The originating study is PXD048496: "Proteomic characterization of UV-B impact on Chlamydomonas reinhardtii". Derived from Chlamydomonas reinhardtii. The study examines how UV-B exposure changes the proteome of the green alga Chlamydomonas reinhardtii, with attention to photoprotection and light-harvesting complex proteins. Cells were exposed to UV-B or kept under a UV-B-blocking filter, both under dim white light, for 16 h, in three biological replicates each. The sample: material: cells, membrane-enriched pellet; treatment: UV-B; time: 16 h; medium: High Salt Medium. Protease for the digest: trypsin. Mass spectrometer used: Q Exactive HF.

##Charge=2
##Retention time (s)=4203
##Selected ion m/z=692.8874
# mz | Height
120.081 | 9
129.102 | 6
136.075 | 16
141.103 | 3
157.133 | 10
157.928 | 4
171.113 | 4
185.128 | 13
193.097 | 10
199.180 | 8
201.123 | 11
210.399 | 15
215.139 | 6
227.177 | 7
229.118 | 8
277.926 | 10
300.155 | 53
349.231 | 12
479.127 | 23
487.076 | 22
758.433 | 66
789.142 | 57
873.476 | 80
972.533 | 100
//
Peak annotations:
m/z 758.433: y8
m/z 972.533: y10
m/z 185.128: b2
m/z 300.155: b3
m/z 129.102: y1-18
m/z 157.133: a2
m/z 171.113: internal-AV
m/z 201.123: internal-LD-28
m/z 229.118: internal-LD
Best hit: ALDLVDAVGDAVVK, probable
Modified residues: none
Precursor mass error: -0.5 ppm
Backbone bonds with an ion: 4 of 13
Protein: Rhodanese domain-containing protein (CHLRE_09g416850v5, A0A2K3DG19)
Position in protein: 1055-1068
Species: Chlamydomonas reinhardtii
Order not fixed by the main ion series: A1-L2, V5-D6, A7-K14